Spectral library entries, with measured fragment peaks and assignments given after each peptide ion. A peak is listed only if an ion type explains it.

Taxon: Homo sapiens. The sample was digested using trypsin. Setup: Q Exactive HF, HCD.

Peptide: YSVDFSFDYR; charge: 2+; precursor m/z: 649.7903
120.081 50 immonium F
136.076 100 immonium Y
159.113 12 internal SV-CO
175.119 21 y1
187.108 9 internal SV
215.103 6 internal VD
223.108 45 a2
233.092 20 b2-H2O
235.107 8 internal FS
251.103 34 b2
263.102 5 internal DF
302.134 6 internal SVD
332.160 8 b3-H2O
338.182 81 y2
350.134 4 internal DFS
453.208 6 y3
465.198 6 b4
600.276 7 y4
687.310 30 y5
834.378 43 y6
949.405 56 y7
1048.474 33 y8
1135.505 23 y9
P(correct): 99%

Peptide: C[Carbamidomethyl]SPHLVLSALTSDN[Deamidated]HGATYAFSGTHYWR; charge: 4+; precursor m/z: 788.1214
120.081 100 immonium F
133.043 24 a1
136.076 49 immonium Y
159.092 79 immonium W
173.129 19 internal LS-CO
175.119 38 y1
185.165 29 internal LV-CO
201.124 21 internal LS
213.160 24 internal LV
230.059 22 b2-H2O
235.119 52 internal PH
331.164 24 y4^2
361.198 22 y2
453.715 27 y7^2
482.181 22 b4
524.263 34 y3
595.264 34 b5
661.320 30 y4
694.335 34 b6
726.354 24 y26^4
726.603 27 y26^4 iso1
726.854 25 y26^4 iso2
758.855 19 y13^2
759.354 22 y13^2 iso1
783.867 26 precursor-NH3^4
784.117 31 precursor-NH3^4 iso1
807.419 24 b7
819.390 51 y6
827.384 24 y14^2
906.422 72 y7
947.481 21 b9-H2O
965.490 24 b9
985.923 32 y17^2
1036.451 44 y18^2
1053.493 39 y8
1124.524 21 y9
1172.026 19 y21^2
P(correct): 95%

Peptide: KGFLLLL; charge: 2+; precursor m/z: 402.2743
120.081 17 immonium F
132.102 83 y1
227.175 9 y2-H2O
245.186 22 y2
315.182 6 b3-H2O
333.192 10 b3
418.281 11 a4
446.276 56 b4
531.365 36 a5
541.349 8 b5-H2O
559.360 100 b5
644.448 16 a6
672.443 27 b6
P(correct): 90%